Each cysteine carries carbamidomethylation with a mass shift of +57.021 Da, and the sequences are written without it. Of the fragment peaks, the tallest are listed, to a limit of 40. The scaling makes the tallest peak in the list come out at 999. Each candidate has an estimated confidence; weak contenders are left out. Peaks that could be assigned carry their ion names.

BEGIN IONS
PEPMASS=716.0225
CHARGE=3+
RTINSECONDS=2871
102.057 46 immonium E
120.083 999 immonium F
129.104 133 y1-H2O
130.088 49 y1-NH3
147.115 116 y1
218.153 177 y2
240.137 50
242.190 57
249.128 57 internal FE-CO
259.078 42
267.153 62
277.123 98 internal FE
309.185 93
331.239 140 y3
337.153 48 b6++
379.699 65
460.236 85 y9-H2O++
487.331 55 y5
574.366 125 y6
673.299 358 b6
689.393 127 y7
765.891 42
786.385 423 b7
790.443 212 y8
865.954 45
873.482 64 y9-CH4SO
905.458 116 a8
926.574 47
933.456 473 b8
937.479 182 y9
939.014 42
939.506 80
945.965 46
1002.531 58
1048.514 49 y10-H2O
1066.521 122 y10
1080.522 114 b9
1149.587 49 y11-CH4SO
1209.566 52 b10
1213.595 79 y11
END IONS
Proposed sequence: TREGNDLFFEM(ox)TDSGVIAK
Conf.: 99%
Modified residues: oxidation on M11; Theoretical neutral mass: 2145.0048 Da; Precursor error: +19.0 ppm; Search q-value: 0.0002; Taxon: Brochothrix thermosphacta; Observed mass: 2145.046 Da

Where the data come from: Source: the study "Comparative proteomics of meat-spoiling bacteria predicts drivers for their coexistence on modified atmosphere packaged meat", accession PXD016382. Experimental condition: material: bacterial cells; medium: meat simulation medium; time: exponential growth phase. The protein sample was treated with trypsin for digestion. Instrument: Q Exactive HF-X; fragmentation: HCD.